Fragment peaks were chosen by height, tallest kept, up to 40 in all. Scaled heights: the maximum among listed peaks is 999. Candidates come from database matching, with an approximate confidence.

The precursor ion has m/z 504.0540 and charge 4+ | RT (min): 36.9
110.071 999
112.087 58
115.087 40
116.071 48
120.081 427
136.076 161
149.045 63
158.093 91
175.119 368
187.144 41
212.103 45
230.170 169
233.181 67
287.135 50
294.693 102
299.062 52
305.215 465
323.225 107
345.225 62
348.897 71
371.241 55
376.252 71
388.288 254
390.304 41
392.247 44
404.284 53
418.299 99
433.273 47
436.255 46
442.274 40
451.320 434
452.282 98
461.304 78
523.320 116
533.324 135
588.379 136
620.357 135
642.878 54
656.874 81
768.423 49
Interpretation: [TMTpro]-LDSMK[TMTpro]ELHK[TMTpro]
Confidence: 0.99
Also possible: none
Mods: a TMTpro tag on the N-terminus, a TMTpro tag on K5 and a TMTpro tag on K9; Monoisotopic mass: 2012.1910 Da; Mass error: -2.0 ppm; Cleavages seen: 6 of 8; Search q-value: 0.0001; Observed mass: 2012.187 Da; Stretches of unproven order: M4-E6
Peak assignments: 110.071 imm(H), 294.693 y(2) 2+, 305.215 tag ion, 390.304 a(1), 418.299 b(1), 451.320 y(1), 533.324 b(2), 588.379 y(2), 620.357 b(3), 656.874 b(6) 2+

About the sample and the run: Organism(s): Homo sapiens. The proteins underwent trypsin digestion. Tandem mass spectra were obtained on Orbitrap Exploris 480 by means of HCD fragmentation.